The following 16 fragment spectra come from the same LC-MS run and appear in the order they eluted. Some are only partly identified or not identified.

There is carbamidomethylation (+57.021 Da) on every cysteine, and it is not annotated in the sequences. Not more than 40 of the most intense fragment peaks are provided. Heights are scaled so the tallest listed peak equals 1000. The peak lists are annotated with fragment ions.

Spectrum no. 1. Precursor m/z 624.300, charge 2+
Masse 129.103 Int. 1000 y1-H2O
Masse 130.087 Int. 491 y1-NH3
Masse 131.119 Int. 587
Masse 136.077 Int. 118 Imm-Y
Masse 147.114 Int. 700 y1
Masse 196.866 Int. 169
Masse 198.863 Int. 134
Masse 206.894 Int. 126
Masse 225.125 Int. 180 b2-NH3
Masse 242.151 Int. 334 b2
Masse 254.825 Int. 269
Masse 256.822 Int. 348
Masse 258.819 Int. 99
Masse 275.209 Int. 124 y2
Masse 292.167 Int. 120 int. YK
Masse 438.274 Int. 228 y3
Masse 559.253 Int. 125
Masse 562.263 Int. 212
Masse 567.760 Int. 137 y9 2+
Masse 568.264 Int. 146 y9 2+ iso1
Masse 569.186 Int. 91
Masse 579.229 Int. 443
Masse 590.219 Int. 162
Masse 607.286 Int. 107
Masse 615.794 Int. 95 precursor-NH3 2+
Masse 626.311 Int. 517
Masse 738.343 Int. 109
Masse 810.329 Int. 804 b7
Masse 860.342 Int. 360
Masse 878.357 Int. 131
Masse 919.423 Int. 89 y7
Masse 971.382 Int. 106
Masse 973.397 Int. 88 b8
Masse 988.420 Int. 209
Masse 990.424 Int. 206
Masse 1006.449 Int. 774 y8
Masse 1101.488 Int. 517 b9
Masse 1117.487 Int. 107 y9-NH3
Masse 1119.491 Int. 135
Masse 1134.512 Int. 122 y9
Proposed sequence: LQSNTEDYKK plus a sodium ion in place of a proton (+21.982 Da), site not determined [0.90]
Protein: Csp37p (CSP37, Q5A9D4)

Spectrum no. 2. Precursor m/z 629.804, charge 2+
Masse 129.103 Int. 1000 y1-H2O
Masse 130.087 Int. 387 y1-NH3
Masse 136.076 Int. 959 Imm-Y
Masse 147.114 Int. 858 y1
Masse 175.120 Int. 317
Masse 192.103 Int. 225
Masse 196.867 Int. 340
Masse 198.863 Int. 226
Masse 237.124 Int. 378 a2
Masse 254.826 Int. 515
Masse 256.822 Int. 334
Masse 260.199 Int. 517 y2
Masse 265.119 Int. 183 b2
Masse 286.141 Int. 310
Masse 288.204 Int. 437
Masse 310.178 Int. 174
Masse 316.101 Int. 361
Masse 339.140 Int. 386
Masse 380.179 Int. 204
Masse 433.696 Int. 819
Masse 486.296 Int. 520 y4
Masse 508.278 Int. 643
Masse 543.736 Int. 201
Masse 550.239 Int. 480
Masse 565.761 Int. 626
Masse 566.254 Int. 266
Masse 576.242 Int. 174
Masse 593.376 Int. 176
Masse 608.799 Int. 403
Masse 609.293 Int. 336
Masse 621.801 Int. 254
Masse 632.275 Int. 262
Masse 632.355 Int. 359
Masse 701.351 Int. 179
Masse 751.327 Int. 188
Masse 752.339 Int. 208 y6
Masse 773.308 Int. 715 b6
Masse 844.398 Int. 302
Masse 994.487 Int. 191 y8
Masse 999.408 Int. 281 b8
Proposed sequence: YTNKEDPELK plus a sodium ion in place of a proton (+21.982 Da), site not determined [0.90]
Protein: SRPBCC domain-containing protein (CAALFM_C403370CA, A0A1D8PLT3)

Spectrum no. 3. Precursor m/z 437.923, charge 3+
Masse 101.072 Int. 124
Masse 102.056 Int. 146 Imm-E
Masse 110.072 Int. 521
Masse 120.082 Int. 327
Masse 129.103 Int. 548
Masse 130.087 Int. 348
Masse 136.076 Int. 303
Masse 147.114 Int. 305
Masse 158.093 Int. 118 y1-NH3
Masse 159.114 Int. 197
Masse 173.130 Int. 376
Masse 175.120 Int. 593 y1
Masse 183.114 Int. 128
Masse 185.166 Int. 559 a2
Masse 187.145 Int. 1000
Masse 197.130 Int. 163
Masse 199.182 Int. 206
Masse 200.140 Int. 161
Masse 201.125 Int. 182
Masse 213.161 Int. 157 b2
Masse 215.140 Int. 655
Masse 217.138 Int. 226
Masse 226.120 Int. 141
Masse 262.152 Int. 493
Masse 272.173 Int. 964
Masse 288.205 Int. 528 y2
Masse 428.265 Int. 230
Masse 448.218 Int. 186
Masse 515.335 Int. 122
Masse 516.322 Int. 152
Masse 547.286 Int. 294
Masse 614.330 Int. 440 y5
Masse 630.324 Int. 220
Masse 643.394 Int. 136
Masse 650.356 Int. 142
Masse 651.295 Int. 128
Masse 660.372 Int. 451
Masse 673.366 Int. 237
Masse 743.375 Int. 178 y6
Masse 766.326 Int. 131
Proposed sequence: VLLNKEPNDIR isolated at M+1 [0.99]
Protein: Uncharacterized protein (CAALFM_C200400CA, A0A1D8PG37)
Order taken from the database: V1-L2, L3-K5, P7-D9

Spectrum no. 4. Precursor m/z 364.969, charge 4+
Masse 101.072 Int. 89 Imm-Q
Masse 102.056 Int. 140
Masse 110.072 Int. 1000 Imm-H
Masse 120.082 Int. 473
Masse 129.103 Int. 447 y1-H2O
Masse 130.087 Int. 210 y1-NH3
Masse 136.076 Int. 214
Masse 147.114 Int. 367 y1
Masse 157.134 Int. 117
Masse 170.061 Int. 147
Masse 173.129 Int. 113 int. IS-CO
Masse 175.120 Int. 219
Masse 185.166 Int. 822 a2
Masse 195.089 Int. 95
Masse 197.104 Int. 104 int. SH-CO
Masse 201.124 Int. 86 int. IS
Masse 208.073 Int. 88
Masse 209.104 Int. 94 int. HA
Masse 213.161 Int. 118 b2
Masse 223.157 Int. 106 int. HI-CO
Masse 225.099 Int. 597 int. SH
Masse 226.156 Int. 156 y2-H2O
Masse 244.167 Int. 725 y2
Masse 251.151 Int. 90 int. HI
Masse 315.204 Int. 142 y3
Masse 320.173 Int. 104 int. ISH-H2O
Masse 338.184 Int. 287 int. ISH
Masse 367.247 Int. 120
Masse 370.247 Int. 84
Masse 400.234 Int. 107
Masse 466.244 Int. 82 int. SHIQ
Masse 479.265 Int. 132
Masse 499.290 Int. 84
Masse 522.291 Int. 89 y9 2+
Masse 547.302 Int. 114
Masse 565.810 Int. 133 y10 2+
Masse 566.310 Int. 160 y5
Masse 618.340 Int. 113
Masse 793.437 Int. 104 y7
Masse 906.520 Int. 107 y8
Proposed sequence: LVISHIQVNHAPK isolated at M+1 [0.99]
Protein: Large ribosomal subunit protein uL22 (RPL17B, Q59TE0)
Order taken from the database: L1-V2, Q7-V8, N9-H10

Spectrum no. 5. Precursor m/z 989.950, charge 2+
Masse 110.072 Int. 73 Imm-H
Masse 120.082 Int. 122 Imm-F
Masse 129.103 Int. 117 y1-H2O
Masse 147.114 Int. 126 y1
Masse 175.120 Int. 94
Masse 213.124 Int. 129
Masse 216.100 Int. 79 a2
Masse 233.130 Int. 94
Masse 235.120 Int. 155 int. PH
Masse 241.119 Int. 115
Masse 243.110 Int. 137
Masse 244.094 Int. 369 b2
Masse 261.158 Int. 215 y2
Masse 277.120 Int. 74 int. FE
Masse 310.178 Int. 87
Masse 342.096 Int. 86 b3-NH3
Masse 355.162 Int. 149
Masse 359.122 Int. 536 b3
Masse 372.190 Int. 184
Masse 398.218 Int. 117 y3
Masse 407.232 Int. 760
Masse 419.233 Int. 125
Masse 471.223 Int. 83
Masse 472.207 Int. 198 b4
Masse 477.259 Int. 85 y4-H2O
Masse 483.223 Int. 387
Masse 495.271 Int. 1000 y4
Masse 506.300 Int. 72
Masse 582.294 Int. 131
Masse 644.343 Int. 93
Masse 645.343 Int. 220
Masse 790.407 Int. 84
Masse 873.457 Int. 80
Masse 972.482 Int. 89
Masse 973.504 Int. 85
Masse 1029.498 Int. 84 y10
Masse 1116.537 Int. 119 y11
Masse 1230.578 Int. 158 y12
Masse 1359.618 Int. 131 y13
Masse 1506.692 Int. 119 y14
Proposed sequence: NEDLFENSSSSSSVPHNK isolated at M+1 [0.99]
Protein: Hgt19p (HGT19, Q5A7L9)
Order taken from the database: N1-E2, S9-V14

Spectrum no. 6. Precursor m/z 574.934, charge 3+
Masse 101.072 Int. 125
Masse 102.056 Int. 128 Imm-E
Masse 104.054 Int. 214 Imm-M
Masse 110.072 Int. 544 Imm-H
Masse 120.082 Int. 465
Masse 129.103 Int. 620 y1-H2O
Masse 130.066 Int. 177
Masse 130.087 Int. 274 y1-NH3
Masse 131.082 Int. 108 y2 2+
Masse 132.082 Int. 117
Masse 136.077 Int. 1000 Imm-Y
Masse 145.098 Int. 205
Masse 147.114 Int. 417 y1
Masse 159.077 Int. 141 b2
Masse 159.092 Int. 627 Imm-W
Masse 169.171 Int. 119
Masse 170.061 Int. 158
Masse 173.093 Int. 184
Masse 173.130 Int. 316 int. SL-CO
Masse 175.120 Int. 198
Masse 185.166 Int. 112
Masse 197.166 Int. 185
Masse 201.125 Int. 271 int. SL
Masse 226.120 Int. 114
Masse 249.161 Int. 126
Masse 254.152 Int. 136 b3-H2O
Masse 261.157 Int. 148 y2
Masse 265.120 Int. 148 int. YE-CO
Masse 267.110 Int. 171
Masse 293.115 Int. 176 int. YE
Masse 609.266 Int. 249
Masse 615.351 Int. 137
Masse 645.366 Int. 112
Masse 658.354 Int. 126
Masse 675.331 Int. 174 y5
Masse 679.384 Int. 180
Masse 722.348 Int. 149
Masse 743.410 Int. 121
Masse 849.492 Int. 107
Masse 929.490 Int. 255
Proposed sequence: ASLYEVCSHPWMNK isolated at M+1 [0.65]

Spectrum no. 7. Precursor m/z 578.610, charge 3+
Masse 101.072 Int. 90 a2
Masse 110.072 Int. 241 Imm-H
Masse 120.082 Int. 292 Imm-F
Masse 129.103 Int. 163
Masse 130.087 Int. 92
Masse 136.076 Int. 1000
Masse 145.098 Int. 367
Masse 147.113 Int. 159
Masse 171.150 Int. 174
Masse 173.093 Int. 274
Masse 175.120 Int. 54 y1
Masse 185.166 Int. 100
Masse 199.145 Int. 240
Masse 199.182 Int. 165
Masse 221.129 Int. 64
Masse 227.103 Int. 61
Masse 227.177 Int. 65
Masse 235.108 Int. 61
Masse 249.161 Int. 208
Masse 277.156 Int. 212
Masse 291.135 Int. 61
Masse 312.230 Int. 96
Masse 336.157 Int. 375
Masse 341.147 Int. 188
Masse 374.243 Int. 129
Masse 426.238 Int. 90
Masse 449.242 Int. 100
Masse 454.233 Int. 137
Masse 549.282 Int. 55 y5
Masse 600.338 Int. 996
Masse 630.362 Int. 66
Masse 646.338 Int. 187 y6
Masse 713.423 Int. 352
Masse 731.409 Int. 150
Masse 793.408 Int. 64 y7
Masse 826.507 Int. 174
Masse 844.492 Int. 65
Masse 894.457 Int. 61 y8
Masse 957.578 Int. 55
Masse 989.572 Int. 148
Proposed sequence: AGTNFPDHTFPSMVGR [0.90]
Protein: Actin-related protein 2 (ARP2, A0A1D8PTX1)
Order taken from the database: A1-H8, S12-G15

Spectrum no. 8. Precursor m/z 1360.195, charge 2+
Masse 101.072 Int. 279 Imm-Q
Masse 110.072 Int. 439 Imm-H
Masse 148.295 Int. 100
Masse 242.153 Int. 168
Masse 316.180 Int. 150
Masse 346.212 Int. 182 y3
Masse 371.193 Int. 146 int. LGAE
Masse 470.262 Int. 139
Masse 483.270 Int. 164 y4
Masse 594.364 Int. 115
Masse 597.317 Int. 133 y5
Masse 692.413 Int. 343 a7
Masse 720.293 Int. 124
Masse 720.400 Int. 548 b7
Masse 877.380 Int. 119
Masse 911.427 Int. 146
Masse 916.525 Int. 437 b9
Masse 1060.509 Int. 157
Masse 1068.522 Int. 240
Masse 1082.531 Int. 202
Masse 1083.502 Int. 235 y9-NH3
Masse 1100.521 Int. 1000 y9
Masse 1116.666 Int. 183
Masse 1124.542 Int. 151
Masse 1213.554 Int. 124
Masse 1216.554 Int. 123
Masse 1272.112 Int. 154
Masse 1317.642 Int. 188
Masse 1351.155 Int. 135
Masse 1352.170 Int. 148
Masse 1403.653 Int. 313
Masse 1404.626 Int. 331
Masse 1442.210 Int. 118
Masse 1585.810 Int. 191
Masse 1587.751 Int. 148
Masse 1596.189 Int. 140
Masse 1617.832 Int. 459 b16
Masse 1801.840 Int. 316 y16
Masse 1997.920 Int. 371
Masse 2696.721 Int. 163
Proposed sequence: LLGAEVHPVPAVAFTDPENYNHQAK isolated at M+2 [0.90]
Protein: Cysteine synthase 1 (CAALFM_C704210CA, A0A1D8PRJ1)
Order taken from the database: L1-H7, P8-V9, P10-D16, P17-Y20, Q23-K25

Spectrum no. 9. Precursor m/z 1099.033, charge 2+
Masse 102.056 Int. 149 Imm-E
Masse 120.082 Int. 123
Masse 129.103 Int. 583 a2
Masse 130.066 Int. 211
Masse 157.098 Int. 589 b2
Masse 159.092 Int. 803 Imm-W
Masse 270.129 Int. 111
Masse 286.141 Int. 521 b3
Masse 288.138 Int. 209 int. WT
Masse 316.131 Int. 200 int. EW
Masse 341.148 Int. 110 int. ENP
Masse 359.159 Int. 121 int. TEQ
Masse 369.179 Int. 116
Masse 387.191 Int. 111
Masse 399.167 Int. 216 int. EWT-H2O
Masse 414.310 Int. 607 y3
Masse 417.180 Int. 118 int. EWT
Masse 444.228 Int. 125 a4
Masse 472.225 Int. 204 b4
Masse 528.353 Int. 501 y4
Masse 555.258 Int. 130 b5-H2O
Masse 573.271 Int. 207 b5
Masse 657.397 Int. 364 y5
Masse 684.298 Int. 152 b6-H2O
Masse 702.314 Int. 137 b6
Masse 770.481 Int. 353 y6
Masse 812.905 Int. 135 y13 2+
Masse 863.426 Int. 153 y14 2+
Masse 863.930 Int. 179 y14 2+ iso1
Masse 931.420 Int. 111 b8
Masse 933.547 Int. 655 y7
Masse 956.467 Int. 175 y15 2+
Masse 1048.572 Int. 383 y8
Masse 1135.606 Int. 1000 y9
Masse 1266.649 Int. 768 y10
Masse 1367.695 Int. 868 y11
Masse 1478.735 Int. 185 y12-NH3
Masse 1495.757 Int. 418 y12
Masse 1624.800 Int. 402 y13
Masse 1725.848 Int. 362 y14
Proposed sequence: GVEWTEQTMSDYLENPK[+42.0470]K [0.90]
Protein: Cytochrome c (CYC1, P53698)
Order taken from the database: G1-V2, P16-K18

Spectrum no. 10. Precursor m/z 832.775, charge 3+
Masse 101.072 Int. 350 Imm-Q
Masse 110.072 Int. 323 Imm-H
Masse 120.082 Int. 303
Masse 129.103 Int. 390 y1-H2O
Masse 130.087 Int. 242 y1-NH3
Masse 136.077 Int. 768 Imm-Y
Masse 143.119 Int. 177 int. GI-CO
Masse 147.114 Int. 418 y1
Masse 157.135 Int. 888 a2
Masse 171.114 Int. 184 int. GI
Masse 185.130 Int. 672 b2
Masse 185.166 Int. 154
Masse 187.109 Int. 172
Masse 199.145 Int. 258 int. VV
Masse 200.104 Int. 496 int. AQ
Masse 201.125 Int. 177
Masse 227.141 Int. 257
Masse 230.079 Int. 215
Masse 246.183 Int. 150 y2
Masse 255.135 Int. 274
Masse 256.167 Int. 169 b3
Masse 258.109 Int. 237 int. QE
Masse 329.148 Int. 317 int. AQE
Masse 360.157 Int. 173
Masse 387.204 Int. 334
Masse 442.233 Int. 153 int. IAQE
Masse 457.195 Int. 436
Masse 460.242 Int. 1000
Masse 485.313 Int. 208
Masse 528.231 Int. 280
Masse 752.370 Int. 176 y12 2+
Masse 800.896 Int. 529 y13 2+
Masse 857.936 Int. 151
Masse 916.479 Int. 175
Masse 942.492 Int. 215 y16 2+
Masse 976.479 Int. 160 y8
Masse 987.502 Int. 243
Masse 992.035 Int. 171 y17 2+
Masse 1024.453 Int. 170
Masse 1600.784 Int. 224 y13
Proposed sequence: AIAQEVGILPHNLYHYSEDVVK isolated at M+1 [0.90]
Protein: P-type Na(+) transporter (ENA2, Q5ABA1)
Order taken from the database: A1-I2, Q4-E5, G7-L9, H11-Y14, H15-V20

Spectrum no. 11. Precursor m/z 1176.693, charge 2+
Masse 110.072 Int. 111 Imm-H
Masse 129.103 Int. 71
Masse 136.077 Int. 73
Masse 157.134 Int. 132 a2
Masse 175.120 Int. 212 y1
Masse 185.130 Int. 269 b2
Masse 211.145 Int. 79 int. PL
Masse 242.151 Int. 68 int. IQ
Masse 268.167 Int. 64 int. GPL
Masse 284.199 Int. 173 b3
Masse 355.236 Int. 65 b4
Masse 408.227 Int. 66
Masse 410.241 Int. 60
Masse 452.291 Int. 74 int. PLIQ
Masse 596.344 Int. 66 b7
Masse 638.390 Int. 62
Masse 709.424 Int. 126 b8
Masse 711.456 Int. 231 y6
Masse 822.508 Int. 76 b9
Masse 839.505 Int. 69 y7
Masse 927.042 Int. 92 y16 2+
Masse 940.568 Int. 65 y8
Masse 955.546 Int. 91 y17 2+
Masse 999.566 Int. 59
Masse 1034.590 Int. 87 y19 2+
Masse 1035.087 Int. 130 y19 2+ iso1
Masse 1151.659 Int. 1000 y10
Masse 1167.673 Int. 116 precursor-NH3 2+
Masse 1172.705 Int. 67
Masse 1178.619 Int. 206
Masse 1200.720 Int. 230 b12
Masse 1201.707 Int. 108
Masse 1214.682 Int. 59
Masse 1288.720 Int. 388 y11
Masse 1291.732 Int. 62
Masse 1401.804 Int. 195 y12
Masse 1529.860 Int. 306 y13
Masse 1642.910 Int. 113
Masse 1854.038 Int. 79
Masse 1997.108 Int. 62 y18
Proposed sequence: AIVASGPLIQLHPNTQPNIVLR isolated at M+1 [0.99]
Protein: Acylglycerol lipase (CAALFM_C109980CA, A0A1D8PEQ8)
Order taken from the database: A1-I2, P13-N14, P17-L21

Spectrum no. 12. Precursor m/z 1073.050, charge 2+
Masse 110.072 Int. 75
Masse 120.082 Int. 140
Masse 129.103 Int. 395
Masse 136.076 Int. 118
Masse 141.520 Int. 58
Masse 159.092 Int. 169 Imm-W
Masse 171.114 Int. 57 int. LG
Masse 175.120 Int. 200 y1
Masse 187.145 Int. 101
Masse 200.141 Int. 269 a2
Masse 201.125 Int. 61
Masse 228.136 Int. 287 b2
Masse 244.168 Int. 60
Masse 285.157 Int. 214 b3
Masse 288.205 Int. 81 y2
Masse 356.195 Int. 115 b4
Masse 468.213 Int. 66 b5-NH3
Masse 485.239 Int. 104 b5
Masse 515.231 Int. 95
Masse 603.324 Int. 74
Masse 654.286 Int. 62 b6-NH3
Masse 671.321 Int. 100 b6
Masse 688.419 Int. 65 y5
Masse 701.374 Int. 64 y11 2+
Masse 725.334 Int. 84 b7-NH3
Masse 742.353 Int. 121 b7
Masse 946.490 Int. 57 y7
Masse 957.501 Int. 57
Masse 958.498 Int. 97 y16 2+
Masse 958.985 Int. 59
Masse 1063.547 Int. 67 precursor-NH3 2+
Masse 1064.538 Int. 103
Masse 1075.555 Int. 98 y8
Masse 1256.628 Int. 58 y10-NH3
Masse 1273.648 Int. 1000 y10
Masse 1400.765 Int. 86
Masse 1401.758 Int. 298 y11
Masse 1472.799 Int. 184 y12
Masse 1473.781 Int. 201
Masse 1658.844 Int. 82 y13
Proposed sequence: NLGAEWAKPTEEELWTIR isolated at M+2 [0.99]
Order taken from the database: N1-L2, P9-T10, L14-T16

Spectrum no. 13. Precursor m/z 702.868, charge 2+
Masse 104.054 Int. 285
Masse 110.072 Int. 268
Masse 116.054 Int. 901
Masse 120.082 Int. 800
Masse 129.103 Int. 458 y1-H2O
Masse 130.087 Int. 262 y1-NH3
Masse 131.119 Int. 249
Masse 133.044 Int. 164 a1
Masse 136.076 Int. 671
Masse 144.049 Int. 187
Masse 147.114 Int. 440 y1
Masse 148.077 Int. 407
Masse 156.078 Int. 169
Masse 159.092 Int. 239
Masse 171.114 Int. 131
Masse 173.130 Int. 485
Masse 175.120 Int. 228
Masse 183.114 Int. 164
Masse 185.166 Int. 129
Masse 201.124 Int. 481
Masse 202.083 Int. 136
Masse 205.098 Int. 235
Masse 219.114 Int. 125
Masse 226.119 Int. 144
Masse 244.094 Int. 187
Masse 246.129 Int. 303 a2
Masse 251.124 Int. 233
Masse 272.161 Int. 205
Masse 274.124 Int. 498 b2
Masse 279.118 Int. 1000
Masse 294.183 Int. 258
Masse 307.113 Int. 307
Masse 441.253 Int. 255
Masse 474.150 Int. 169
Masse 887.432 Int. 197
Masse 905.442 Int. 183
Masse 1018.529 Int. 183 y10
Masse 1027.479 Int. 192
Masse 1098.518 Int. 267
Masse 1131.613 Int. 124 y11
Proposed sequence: CLLSQEN[+0.9840]KVGAGK [0.25]; or CLLSQ[+0.9840]ENKVGAGK [0.10]

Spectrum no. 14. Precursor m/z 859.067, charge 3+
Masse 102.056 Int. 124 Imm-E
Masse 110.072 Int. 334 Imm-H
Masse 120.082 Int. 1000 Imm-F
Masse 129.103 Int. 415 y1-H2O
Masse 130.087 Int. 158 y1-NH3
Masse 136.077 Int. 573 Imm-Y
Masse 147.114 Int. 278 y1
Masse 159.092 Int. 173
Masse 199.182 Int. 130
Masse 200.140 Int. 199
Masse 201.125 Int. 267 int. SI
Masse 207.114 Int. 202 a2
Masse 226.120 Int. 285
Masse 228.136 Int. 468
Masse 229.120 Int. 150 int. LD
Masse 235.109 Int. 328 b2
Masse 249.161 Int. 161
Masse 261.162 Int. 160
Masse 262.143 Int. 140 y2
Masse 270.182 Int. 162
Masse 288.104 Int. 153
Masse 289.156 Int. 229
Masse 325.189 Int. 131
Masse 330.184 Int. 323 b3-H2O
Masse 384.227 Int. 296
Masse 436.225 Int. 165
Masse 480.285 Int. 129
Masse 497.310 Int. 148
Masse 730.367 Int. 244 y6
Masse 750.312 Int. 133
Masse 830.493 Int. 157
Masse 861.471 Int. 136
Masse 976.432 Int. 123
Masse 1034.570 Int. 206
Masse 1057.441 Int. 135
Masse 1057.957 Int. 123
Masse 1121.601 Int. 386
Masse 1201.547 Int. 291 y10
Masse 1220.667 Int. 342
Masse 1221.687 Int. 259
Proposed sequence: FSILYFGFTHCPDVCPEELDK isolated at M+1 [0.90]
Protein: Cu-binding protein (SCO1, A0A1D8PTX2)
Order taken from the database: F1-S2, I3-C11, P12-C15, P16-L19

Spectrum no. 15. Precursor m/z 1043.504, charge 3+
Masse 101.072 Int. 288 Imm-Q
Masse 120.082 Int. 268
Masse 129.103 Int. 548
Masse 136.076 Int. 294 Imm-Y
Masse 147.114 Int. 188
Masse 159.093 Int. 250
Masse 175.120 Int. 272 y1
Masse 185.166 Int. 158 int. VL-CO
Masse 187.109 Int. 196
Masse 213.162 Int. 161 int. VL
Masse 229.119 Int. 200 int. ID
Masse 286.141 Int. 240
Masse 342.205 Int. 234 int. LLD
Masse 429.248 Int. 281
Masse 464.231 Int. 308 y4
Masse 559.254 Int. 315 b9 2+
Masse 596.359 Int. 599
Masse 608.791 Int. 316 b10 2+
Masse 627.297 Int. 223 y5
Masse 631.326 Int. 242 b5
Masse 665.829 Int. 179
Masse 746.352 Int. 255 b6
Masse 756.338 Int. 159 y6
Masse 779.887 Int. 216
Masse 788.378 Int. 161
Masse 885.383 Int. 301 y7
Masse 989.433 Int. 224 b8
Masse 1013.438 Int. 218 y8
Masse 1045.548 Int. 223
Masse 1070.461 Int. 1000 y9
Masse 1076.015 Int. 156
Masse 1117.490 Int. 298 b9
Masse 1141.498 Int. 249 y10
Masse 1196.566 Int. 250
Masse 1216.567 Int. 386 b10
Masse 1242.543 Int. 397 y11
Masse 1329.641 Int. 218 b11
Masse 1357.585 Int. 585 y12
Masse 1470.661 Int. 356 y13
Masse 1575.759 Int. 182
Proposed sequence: KQCTIDDQQVLLDVLDTAGQEEYSAMR isolated at M+2 [0.99]
Protein: Ras-like protein 1 (RAS1, Q59XU5)
Order taken from the database: K1-I5, D7-Q8, L12-V14, S24-M26

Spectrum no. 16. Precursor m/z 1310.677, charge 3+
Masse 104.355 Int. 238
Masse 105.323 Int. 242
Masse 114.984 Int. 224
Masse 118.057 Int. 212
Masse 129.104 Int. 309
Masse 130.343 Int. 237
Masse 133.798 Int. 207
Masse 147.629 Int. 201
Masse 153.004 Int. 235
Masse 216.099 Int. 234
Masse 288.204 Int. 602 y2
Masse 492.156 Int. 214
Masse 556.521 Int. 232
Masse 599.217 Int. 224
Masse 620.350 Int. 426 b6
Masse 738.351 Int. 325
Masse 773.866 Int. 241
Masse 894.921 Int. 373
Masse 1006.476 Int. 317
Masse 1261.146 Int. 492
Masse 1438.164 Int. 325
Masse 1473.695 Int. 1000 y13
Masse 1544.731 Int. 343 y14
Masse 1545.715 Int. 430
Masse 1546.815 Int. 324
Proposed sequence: AALNHLMYSLASEEKEIQAIAVAPGVVDTEMQNDIR isolated at M+3 [0.60]

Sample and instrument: The sample under study is from Candida albicans. Experimental condition: material: isolated mitochondria; extract: FASP trypsin digest. Protein digestion was performed with trypsin. The instrument was LTQ Orbitrap Elite, and the fragmentation method was HCD.